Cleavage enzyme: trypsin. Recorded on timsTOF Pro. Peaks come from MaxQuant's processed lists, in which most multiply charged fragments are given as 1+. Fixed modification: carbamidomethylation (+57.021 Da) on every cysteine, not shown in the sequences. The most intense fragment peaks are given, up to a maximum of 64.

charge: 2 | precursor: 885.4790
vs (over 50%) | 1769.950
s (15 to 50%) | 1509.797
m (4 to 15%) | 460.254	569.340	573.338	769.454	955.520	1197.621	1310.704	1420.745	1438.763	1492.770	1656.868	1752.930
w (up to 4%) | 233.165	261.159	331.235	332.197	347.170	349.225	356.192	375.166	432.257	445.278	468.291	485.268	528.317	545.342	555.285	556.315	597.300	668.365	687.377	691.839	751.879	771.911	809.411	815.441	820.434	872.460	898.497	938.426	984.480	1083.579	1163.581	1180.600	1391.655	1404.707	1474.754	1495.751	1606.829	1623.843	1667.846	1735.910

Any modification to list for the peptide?
None.

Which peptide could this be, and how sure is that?
LFAQINQGESITHALK [0.99]

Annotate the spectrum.
1769.950,prec
1509.797,y14
1197.621,y11
955.520,y9
460.254,b4
573.338,b5
1420.745,y13-18
569.340,y5
1438.763,y13
769.454,y7
1310.704,y12
1656.868,y15
233.165,a2
347.170,internal FAQ
1083.579,y10
815.441,b7
545.342,a5
468.291,y4
332.197,b3
432.257,a4
261.159,b2
898.497,y8
556.315,b5-17
1623.843,b15
331.235,y3
687.377,b6
1606.829,b15-17
1180.600,y11-17
356.192,internal QIN
872.460,b8
984.480,b9-17